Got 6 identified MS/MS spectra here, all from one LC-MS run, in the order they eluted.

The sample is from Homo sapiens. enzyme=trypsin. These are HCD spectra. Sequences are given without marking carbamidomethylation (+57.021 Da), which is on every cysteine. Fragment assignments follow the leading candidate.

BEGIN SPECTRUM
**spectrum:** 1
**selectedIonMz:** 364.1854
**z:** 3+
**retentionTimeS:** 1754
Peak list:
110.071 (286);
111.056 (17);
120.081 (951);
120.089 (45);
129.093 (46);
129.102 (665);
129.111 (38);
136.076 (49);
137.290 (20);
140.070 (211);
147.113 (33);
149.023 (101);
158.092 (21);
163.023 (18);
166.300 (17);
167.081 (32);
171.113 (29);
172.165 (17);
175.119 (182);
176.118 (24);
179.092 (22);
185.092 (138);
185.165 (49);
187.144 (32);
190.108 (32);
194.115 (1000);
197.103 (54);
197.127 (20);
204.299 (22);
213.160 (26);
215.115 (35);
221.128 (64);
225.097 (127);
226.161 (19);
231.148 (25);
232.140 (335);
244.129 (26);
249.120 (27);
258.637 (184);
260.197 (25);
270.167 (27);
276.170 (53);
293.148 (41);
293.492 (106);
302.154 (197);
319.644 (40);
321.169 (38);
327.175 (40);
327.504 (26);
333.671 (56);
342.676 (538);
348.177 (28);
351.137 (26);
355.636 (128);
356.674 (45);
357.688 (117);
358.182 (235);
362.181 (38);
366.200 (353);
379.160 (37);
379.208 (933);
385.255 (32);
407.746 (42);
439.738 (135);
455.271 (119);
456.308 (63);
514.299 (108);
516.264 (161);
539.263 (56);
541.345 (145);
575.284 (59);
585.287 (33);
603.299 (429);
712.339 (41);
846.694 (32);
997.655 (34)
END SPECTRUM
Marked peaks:
175.119 → y1
232.140 → y2
379.208 → y3
190.108 → y3^2
516.264 → y4
258.637 → y4^2
603.299 → y5
302.154 → y5^2
366.200 → y6^2
439.738 → y7^2
293.492 → y7^3
327.175 → y8^3
575.284 → b5
712.339 → b6
356.674 → b6^2
158.092 → y1-17
215.115 → y2-17
362.181 → y3-17
585.287 → y5-18
293.148 → y5-18^2
357.688 → y6-17^2
185.092 → a2
358.182 → p-18^3
197.103 → int SH-28
225.097 → int SH
276.170 → int FK
110.071 → H immonium
120.081 → F immonium
Call: [Gln->pyro-Glu]-QTFKSHFGR
Probability: 99%
PTMs: cyclisation to pyroglutamate on the N-terminus
Molecular formula: C50H71N15O13

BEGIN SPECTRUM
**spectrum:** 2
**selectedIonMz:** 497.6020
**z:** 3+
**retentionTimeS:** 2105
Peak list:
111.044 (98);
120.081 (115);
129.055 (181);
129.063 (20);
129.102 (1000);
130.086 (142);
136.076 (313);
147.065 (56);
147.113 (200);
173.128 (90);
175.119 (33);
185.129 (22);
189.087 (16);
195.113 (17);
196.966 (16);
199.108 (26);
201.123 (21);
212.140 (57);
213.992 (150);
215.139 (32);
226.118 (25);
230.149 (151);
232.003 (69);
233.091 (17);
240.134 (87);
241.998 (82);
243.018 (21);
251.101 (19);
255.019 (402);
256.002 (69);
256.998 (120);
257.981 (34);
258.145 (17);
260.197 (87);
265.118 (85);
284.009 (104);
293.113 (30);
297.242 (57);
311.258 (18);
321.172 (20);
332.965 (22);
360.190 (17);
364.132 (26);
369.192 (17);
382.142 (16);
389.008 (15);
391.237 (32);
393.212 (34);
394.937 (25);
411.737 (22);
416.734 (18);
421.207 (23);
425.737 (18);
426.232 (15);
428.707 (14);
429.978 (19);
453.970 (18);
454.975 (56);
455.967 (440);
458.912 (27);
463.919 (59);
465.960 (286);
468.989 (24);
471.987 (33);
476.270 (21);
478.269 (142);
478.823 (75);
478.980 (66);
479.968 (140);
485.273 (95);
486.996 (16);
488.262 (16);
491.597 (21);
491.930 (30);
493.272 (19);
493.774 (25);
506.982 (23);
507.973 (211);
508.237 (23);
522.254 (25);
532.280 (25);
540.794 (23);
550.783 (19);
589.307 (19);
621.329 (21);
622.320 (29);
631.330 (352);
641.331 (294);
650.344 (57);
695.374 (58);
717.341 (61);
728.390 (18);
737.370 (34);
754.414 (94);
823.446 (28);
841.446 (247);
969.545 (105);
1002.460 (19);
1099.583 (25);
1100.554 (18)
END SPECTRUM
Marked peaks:
147.113 → y1
260.197 → y2
391.237 → y3
478.269 → y4
641.331 → y5
321.172 → y5^2
754.414 → y6
841.446 → y7
969.545 → y8
485.273 → y8^2
631.330 → y10^2
695.374 → y11^2
463.919 → y11^3
230.149 → b2
393.212 → b3
522.254 → b4
650.344 → b5
737.370 → b6
369.192 → b6^2
425.737 → b7^2
1100.554 → b9
550.783 → b9^2
129.102 → y1-18
130.086 → y1-17
823.446 → y7-18
476.270 → y8-18^2
540.794 → y9-18^2
622.320 → y10-18^2
212.140 → b2-18
360.190 → b6-18^2
416.734 → b7-18^2
491.597 → p-18^3
491.930 → p-17^3
364.132 → int YSM-18
382.142 → int YSM
421.207 → int KYE
508.237 → int YEKS
136.076 → Y immonium
Call: TKYEKSLYSMIK
Probability: 99%
PTMs: none
Molecular formula: C68H111N15O20S

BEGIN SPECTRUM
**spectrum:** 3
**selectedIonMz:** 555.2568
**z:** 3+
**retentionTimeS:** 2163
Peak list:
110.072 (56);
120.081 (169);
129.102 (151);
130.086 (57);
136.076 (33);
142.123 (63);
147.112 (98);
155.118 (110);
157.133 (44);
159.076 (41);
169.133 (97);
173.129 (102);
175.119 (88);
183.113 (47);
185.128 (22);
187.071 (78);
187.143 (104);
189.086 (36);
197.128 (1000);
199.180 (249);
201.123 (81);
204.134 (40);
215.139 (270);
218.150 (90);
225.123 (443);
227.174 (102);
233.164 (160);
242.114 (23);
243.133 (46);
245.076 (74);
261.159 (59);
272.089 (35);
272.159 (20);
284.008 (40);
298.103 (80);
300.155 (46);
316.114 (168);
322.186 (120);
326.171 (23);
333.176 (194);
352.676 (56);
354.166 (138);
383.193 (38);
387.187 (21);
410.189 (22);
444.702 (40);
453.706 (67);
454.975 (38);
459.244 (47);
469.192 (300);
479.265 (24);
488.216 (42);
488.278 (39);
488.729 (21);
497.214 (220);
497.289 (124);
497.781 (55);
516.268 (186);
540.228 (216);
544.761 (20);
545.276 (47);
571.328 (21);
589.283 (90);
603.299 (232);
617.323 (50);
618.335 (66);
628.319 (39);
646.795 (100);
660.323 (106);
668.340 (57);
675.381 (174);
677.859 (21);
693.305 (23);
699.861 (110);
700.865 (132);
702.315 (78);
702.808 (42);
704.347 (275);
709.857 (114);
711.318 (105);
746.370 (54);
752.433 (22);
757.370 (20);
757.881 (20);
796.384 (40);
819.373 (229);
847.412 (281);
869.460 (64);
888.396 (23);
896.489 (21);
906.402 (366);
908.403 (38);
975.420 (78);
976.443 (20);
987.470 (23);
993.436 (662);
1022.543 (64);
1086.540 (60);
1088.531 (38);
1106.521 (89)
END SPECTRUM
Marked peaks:
175.119 → y1
322.186 → y2
459.244 → y3
516.268 → y4
603.299 → y5
704.347 → y6
352.676 → y6^2
819.373 → y7
410.189 → y7^2
906.402 → y8
453.706 → y8^2
993.436 → y9
1106.521 → y10
589.283 → y11^2
646.795 → y12^2
711.318 → y13^2
243.133 → b2
888.396 → y8-18
444.702 → y8-18^2
975.420 → y9-18
488.216 → y9-18^2
544.761 → y10-18^2
702.315 → y13-18^2
702.808 → y13-17^2
225.123 → b2-18
354.166 → b3-18
469.192 → b4-18
540.228 → b5-18
215.139 → a2
157.133 → int AL-28
159.076 → int DA-28
173.129 → int LS-28
183.113 → int LS-18
185.128 → int AL
187.071 → int DA
189.086 → int TS
201.123 → int LS
245.076 → int ED
272.159 → int ALS
298.103 → int EDA-18
300.155 → int DAL
316.114 → int EDA
387.187 → int DALS
110.072 → H immonium
120.081 → F immonium
Call: [Acetyl]-SLEDALSSDTSGHFR
Probability: 99%
PTMs: acetylation on the N-terminus
Molecular formula: C69H106N20O28

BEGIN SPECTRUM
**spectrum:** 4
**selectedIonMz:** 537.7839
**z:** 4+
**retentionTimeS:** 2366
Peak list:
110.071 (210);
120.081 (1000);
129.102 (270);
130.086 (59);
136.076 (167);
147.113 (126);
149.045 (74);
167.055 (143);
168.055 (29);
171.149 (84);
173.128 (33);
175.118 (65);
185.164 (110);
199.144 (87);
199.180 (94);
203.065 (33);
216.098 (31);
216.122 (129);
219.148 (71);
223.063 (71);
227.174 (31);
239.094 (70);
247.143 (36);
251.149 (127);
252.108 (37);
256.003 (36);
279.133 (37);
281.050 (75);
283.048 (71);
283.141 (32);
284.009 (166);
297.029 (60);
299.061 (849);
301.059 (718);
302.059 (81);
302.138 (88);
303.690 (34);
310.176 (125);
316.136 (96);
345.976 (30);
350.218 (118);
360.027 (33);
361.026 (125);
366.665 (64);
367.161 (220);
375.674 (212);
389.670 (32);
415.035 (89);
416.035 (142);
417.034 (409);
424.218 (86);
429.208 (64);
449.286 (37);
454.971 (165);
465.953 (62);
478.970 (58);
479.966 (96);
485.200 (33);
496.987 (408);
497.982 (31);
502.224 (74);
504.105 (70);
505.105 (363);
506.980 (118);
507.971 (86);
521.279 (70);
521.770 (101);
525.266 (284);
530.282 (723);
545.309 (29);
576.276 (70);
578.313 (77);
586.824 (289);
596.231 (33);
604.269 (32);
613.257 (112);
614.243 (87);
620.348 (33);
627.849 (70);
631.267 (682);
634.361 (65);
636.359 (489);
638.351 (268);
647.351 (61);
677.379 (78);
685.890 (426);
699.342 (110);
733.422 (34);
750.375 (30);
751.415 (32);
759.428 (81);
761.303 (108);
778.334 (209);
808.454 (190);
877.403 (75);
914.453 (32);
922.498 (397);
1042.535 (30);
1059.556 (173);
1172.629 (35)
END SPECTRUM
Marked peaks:
147.113 → y1
310.176 → y2
424.218 → y3
525.266 → y4
638.351 → y5
808.454 → y7
922.498 → y8
1059.556 → y9
530.282 → y9^2
1172.629 → y10
586.824 → y10^2
636.359 → y11^2
685.890 → y12^2
759.428 → y13^2
203.065 → b2
502.224 → b5
631.267 → b6
316.136 → b6^2
778.334 → b7
389.670 → b7^2
877.403 → b8
699.342 → b13^2
129.102 → y1-18
130.086 → y1-17
733.422 → y6-18
1042.535 → y9-17
521.279 → y9-18^2
521.770 → y9-17^2
578.313 → y10-17^2
627.849 → y11-17^2
677.379 → y12-17^2
485.200 → b5-17
613.257 → b6-18
614.243 → b6-17
761.303 → b7-17
171.149 → int VV-28
199.144 → int VV
199.180 → int II-28
216.098 → int TN
219.148 → int FV-28
227.174 → int II
247.143 → int FV
251.149 → int IH
252.108 → int HN
350.218 → int VIH
429.208 → int KGNE
449.286 → int VVIH
110.071 → H immonium
120.081 → F immonium
136.076 → Y immonium
Call: SDKGNEFVVIHNGIITNYK
Probability: 99%
PTMs: none
Molecular formula: C96H150N26O30

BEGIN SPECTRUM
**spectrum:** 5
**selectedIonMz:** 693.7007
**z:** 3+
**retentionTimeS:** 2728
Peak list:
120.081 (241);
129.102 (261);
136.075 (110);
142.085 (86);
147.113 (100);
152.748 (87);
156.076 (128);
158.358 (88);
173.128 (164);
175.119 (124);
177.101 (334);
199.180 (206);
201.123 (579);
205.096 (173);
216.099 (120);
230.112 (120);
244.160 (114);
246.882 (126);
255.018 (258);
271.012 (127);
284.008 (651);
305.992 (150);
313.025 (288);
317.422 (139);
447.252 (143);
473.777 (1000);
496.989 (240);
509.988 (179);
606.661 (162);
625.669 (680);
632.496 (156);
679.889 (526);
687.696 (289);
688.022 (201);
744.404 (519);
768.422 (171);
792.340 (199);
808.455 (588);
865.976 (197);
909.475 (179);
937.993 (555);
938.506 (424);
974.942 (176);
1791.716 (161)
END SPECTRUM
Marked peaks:
175.119 → y1
473.777 → y8^2
679.889 → y12^2
744.404 → y13^2
808.455 → y14^2
865.976 → y15^2
909.475 → y16^2
606.661 → y16^3
937.993 → y17^2
625.669 → y17^3
205.096 → b2
792.340 → b8
177.101 → a2
687.696 → p-18^3
688.022 → p-17^3
120.081 → F immonium
Call: GFGSDKEAILDIITSRSNR
Probability: 99%
PTMs: none
Molecular formula: C88H147N27O31

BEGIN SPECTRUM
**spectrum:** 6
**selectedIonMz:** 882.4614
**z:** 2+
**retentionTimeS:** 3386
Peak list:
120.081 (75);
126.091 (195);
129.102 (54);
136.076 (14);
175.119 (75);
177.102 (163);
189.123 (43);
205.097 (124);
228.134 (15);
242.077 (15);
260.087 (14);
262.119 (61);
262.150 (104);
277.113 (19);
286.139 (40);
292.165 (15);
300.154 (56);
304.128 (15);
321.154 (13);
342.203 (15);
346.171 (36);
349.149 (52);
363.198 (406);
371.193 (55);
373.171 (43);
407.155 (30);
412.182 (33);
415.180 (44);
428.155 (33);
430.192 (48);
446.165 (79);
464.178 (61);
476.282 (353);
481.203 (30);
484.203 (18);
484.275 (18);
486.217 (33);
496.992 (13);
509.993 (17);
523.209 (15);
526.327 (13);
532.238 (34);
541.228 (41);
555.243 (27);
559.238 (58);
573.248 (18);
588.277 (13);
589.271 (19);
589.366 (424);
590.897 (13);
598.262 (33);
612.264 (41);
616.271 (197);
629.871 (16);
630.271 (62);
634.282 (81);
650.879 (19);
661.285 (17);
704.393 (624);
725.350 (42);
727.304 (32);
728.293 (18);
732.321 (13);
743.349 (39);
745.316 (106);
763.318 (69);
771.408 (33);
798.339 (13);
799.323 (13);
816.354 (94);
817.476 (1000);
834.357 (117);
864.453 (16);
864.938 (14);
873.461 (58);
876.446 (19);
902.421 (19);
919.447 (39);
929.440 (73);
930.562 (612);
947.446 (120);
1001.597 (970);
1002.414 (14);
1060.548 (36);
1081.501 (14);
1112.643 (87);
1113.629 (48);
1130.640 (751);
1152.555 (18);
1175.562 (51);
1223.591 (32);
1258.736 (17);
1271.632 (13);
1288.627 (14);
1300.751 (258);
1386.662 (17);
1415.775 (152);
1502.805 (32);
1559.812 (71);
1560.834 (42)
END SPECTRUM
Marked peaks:
175.119 → y1
262.150 → y2
363.198 → y3
476.282 → y4
589.366 → y5
704.393 → y6
817.476 → y7
930.562 → y8
1001.597 → y9
1130.640 → y10
1300.751 → y11
650.879 → y11^2
1415.775 → y12
1502.805 → y13
1559.812 → y14
205.097 → b2
262.119 → b3
349.149 → b4
464.178 → b5
634.282 → b6
763.318 → b7
834.357 → b8
947.446 → b9
1175.562 → b11
588.277 → b11^2
1288.627 → b12
346.171 → y3-17
1112.643 → y10-18
771.408 → y14-18^2
446.165 → b5-18
616.271 → b6-18
745.316 → b7-18
816.354 → b8-18
929.440 → b9-18
177.102 → a2
321.154 → a4
919.447 → a9
873.461 → p-18^2
242.077 → int GSD-18
260.087 → int GSD
286.139 → int DK[Acetyl]
300.154 → int K[Acetyl]E
342.203 → int ILD
371.193 → int K[Acetyl]EA
373.171 → int SDK[Acetyl]
407.155 → int FGSD
415.180 → int DK[Acetyl]E
430.192 → int GSDK[Acetyl]
484.275 → int K[Acetyl]EAI
486.217 → int DK[Acetyl]EA
120.081 → F immonium
126.091 → K(ac)-17 immonium
Call: GFGSDK[Acetyl]EAILDIITSR
Probability: 99%
PTMs: acetylation on K6
Molecular formula: C77H126N20O27